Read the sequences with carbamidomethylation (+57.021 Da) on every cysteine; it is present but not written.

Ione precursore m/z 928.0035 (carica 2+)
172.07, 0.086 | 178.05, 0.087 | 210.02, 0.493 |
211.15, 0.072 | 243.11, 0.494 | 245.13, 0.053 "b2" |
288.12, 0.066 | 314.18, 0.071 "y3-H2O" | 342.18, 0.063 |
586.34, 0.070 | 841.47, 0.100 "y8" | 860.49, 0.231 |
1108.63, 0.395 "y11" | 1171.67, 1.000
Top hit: MIASSEKPGIPVIEANAK - low
Neutral mass: 1853.992 Da

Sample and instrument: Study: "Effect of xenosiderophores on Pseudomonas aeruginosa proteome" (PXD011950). Sample from Pseudomonas aeruginosa PAO1. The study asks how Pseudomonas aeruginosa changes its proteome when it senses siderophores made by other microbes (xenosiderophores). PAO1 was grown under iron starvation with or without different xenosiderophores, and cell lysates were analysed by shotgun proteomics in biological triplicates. Conditions of this sample: strain: PAO1; material: cell lysate; medium: iron-starvation medium. The enzyme used for digestion was trypsin. Spectrometer: Q Exactive.